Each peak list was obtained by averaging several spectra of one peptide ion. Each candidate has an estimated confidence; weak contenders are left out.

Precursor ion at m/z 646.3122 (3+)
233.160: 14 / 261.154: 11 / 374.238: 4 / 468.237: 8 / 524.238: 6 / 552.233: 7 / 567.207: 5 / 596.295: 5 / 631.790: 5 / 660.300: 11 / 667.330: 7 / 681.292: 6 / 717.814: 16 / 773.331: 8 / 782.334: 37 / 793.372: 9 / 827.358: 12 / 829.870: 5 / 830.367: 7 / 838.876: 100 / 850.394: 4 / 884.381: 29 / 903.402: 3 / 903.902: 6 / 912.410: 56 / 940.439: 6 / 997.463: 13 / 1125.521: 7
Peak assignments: 468.24 is y4+, 596.30 is y5+ +Q, 667.33 is y6+ +A, 827.36 is y7+ +C(+57.02), 884.38 is y8+ +G, 997.46 is y9+ +I, 1125.52 is y10+ +Q, 631.79 is y11++ +H, 660.30 is y12++ +G, 717.81 is y13++ +D, 782.33 is y14++ +E, 838.88 is y15++ +L, 912.41 is y16++ +F, 261.15 is b2+ +IF, 374.24 is b3+ +L, 940.44 is b8+, 773.33 is y14-H2O++, 829.87 is y15-H2O++, 830.37 is y15-NH3++, 903.40 is y16-H2O++, 903.90 is y16-NH3++, 233.16 is a2+
Best match: IFLEDGHQIGC(+57.02)AQSYAK - 99%
Elemental formula: C85H129N23O27S; Theoretical neutral mass: 1935.9149 Da; Cleavages seen: 13 of 16; Residues the ladder does not order: S14-K17

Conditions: The biological source of the sample is Zea mays. Fragmentation mode: CID.